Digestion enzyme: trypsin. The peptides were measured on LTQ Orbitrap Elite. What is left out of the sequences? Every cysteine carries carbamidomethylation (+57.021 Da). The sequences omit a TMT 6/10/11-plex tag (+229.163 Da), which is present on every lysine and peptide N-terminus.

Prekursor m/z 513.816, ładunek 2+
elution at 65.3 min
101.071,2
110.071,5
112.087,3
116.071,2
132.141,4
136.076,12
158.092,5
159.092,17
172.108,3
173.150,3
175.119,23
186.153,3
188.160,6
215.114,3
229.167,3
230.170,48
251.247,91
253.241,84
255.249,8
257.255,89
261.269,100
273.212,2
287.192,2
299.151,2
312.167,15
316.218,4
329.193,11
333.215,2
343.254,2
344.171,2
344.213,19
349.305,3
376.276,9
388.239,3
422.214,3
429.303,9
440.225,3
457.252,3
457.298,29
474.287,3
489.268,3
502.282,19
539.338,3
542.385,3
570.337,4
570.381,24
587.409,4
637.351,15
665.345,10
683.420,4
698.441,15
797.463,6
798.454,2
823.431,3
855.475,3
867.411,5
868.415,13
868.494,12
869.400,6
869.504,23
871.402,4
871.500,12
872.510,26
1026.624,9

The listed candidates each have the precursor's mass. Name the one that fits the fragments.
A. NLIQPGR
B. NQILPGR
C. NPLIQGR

Option A, NLIQPGR. The matched b and y ions number 9 for A, 5 for B and 3 for C.

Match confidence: fairly high
Peak identities:
- 230.170: cleaved tag
- 457.298: b2
- 570.381: b3
- 175.119: y1
- 344.213: b1
- 698.441: b4
- 312.167: y3-NH3
- 329.193: y3
- 429.303: a2
- 1026.624: precursor
- 158.092: y1-NH3
- 570.337: y5
- 316.218: a1
- 683.420: y6
- 215.114: y2-NH3
- 542.385: a3
- 440.225: y4-NH3
- 112.087: immonium R-NH3
- 457.252: y4
- 101.071: immonium Q